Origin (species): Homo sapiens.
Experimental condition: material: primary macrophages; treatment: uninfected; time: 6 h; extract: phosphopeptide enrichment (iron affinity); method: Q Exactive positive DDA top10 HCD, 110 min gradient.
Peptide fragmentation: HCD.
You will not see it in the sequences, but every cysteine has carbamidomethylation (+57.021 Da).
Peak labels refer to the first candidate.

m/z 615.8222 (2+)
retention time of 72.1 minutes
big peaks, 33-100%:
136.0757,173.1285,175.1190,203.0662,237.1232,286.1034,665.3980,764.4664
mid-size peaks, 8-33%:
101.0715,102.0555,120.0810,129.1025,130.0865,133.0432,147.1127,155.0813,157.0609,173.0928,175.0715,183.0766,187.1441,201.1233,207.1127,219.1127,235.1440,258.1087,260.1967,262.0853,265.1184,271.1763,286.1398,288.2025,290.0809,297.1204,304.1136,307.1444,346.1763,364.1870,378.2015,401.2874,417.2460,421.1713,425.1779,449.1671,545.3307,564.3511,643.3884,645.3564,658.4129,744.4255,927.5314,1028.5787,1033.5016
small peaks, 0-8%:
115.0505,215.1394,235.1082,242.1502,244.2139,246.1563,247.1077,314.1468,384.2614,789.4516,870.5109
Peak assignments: immonium Y 136.08, internal VT-CO 173.13, a2 175.07, y1 175.12, internal VT 201.12, b2 203.07, internal TY-CO 237.12, internal TY-H2O 247.11, internal TY 265.12, y2-NH3 271.18, b3-H2O 286.10, y2 288.20, b3 304.11, internal TYV-H2O 346.18, internal TYV 364.19, internal TYL 378.20, y3-NH3 384.26, y3 401.29, b4-H2O 449.17, y4 564.35, y5 665.40, y6 764.47, y7 927.53, y8 1028.58
Ranked matches: {"SDTYVTYLIR": "99%"}
Precursor error: +0.5 ppm; Source protein: Receptor-type tyrosine-protein phosphatase eta (PTPRJ, Q12913); Taxon: Homo sapiens; Neutral mass: 1229.630 Da; Order taken from the database: S1-D2